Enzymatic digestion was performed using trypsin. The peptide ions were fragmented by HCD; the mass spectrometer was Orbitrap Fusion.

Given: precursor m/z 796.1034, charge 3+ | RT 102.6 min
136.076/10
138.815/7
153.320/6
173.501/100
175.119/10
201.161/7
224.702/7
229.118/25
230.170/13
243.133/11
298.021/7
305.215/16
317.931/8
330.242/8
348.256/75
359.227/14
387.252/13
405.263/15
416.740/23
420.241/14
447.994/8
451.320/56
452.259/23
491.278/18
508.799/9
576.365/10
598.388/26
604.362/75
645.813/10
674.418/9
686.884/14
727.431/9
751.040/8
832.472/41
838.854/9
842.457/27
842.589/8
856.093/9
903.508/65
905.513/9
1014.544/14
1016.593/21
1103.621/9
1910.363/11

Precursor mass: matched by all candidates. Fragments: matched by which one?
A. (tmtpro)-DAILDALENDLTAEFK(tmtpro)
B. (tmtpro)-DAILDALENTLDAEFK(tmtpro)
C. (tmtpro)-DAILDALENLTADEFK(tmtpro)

Option C: (tmtpro)-DAILDALENLTADEFK(tmtpro). Compare the matched b and y ions: 9 for A, 9 for B and 11 for C.

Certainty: 99%
Peak assignments: 451.320 [y1]; 598.388 [y2]; 727.431 [y3]; 842.457 [y4]; 1014.544 [y6]; 420.241 [b1]; 491.278 [b2]; 604.362 [b3]; 832.472 [b5]; 903.508 [b6]; 1016.593 [b7]; 576.365 [a3]; 229.118 [int. LD]; 243.133 [int. LE]; 305.215 [whole tag]